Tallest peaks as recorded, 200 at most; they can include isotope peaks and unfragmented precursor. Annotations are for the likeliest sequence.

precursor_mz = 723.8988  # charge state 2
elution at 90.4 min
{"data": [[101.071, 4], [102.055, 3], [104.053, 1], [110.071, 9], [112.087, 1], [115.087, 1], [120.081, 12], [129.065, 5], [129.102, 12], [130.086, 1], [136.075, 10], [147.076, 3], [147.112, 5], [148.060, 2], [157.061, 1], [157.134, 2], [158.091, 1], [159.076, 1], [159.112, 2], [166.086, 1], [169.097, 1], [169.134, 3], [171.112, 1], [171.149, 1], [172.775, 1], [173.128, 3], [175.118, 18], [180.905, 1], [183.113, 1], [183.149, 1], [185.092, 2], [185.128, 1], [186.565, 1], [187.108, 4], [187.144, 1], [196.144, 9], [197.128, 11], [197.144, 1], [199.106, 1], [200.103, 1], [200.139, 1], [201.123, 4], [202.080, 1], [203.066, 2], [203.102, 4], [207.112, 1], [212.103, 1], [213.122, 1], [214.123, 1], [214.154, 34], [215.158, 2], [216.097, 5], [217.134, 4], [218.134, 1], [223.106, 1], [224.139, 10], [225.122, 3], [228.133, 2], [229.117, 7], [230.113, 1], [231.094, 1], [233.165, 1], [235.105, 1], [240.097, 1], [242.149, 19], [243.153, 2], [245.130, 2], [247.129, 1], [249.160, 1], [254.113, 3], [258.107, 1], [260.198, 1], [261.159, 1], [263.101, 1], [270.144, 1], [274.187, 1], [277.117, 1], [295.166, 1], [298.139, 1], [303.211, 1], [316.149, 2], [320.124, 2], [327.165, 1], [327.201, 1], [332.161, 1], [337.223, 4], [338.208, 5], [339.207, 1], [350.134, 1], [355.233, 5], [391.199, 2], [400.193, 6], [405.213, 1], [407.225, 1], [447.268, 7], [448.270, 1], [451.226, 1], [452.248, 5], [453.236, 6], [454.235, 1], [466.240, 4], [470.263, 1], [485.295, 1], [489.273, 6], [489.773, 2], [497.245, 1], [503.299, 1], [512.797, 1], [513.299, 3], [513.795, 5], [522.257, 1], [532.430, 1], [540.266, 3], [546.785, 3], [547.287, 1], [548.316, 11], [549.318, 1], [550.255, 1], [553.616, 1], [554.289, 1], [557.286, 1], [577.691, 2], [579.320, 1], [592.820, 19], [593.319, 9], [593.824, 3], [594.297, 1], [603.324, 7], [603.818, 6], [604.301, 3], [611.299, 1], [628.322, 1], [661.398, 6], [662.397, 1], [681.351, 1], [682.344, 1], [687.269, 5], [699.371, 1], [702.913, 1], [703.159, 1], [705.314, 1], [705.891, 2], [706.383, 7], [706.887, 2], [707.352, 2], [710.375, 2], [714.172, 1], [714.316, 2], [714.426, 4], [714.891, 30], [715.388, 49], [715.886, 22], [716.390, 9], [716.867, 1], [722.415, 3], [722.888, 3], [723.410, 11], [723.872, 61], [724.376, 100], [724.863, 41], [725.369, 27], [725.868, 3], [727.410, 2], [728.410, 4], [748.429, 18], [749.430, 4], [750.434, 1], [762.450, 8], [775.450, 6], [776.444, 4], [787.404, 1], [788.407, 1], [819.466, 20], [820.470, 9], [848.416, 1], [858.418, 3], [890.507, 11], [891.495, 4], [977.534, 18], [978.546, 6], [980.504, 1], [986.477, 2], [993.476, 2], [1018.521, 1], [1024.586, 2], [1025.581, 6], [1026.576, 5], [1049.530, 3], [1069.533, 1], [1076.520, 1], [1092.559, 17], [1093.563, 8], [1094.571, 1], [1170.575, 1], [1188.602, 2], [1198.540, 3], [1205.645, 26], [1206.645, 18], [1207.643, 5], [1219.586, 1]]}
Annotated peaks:
715.39 → parent-NH3^2+
214.15 → a2
714.89 → parent-H2O^2+
1205.65 → y12
715.89 → parent-NH3^2+ M+1
819.47 → y8
242.15 → b2
1206.65 → y12 M+1
977.53 → y10
748.43 → y7
175.12 → y1
1092.56 → y11
548.32 → y5
890.51 → y9
224.14 → b2-H2O
820.47 → y8 M+1
716.39 → parent-NH3^2+ M+2
1093.56 → y11 M+1
603.32 → y12^2+
447.27 → y4
229.12 → internal LD
489.27 → y10^2+
661.40 → y6
453.24 → b4-NH3
338.21 → b3-NH3
452.25 → b4-H2O
355.23 → b3
1207.64 → y12 M+2
749.43 → y7 M+1
337.22 → b3-H2O
201.12 → internal SL
101.07 → a1
540.27 → b5-NH3
546.79 → y11^2+
225.12 → b2-NH3
173.13 → internal SL-CO
215.16 → a2 M+1
203.07 → internal DS
243.15 → b2 M+1
316.15 → internal LDS
489.77 → y10^2+ M+1
547.29 → y11^2+ M+1
298.14 → internal LDS-H2O
183.11 → internal SL-H2O
549.32 → y5 M+1
454.24 → b4-NH3 M+1
1094.57 → y11 M+2
699.37 → b7
470.26 → b4
112.09 → imm R-NH3
750.43 → y7 M+2
681.35 → b7-H2O
662.40 → y6 M+1
557.29 → b5
448.27 → y4 M+1
682.34 → b7-NH3
611.30 → b6-NH3
628.32 → b6
212.10 → internal SAA-H2O
159.08 → internal SA
230.11 → internal SAA
303.21 → y2
158.09 → y1-NH3
Match: QILDSAASLTGSKR, very high, 99%
Calculated monoisotopic mass: 1445.7838 Da
Precursor mass error: -0.5 ppm
Explained intensity: 44%
Bond coverage: 11 of 13
From protein: Proliferation marker protein Ki-67 (MKI67, P46013)
Protein positions: 1682-1695
Observed mass: 1445.783 Da
Stretches of unproven order: Q1-I2, G11-S12

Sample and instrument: The sample derives from Homo sapiens. Sample conditions: strain: K562; treatment: none (nuclear proteome); extract: nuclear extract, FASP digest; method: label-free, UPS2 spike-in. Protease used: trypsin. Fragment ions were generated by HCD.